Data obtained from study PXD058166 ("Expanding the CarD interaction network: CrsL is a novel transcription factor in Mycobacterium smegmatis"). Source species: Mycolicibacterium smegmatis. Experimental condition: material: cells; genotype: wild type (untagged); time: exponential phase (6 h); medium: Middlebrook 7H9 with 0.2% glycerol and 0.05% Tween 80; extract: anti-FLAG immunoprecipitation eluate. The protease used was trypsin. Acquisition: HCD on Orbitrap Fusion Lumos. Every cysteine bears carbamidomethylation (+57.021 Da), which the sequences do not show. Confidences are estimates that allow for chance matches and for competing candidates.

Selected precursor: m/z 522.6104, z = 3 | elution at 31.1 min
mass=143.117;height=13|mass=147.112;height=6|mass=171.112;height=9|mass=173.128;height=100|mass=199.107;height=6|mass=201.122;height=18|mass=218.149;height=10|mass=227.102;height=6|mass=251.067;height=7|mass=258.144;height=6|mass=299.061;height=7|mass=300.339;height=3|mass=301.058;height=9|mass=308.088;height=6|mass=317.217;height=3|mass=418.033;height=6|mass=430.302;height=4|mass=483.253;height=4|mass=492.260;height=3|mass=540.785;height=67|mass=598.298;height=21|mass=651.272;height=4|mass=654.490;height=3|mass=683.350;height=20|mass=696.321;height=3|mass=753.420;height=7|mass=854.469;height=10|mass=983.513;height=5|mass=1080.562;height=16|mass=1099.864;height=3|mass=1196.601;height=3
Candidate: SLGIDPETGHEIVAK
ID confidence: near certain, 99%
Mass error: -0.2 ppm; Bonds covered: 11 of 14; From protein: DNA topoisomerase 1 (topA, A0R5D9); Location: 707-721; Organism: Mycolicibacterium smegmatis; Observed mass: 1564.809 Da; Order not shown by the fragments: S1-L2, G9-E11
Assignments: int. LG-CO at 143.117, y1 at 147.112, int. LG at 171.112, a2 at 173.128, int. PE-CO at 199.107, b2 at 201.122, y2 at 218.149, int. PE at 227.102, b3 at 258.144, y3 at 317.217, y4 at 430.302, y9-H2O 2+ at 483.253, y9 2+ at 492.260, y10 2+ at 540.785, y11 2+ at 598.298, int. PETGHE at 651.272, y13 2+ at 683.350, y7 at 753.420, y8 at 854.469, y9 at 983.513, y10 at 1080.562